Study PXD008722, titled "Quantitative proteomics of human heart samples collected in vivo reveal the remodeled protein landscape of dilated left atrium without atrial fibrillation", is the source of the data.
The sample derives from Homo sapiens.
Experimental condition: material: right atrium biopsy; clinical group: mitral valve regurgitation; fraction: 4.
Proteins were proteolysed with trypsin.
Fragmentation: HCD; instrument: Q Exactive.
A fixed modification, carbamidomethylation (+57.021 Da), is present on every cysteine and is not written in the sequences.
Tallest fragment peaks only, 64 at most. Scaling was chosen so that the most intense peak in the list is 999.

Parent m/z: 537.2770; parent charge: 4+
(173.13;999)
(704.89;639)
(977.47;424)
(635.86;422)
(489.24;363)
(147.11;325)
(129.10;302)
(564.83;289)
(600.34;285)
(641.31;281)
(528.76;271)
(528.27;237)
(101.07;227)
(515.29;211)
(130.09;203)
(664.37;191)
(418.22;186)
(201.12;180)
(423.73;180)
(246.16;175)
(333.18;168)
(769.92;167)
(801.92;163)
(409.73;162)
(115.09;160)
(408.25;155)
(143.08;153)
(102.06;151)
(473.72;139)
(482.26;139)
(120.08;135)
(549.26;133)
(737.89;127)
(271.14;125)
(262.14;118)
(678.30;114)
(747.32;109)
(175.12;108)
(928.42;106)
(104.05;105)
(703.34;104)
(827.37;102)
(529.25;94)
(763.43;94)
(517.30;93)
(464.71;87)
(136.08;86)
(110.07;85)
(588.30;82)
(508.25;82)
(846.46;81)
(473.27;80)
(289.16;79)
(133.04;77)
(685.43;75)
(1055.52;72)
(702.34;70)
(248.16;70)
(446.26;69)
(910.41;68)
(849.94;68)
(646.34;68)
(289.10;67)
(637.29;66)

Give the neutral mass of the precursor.
By the relation M = (m/z − 1.00728) × 4, M is 2145.079 Da.

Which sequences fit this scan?
AAQLCGAGM[Oxidation]AAVVDKIRENR (0.99)

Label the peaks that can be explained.
* 101.07 = imm Q
* 102.06 = imm E
* 104.05 = imm M
* 115.09 = a2
* 133.04 = imm C(cam)
* 143.08 = b2
* 175.12 = y1
* 271.14 = b3
* 289.10 = internal-CGA
* 289.16 = y2
* 408.25 = y6^2
* 515.29 = y8^2
* 564.83 = y9^2
* 588.30 = y16^3
* 600.34 = y10^2
* 635.86 = y11^2
* 737.89 = y13^2
* 769.92 = y15-CH4SO^2
* 801.92 = y15^2

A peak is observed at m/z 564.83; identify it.
m/z 564.83 is assigned as y9^2, that is, the last 9 residues (VVDKIRENR), charge 2+.

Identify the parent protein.
Hexokinase-1 (HK1, P19367), residues 830 to 849.

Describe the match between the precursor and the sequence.
Error in ppm: +0.3 (calculated m/z 537.2768).

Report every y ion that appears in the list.
y1, y2, y6, y8, y9, y10, y11, y13, y15 and y16.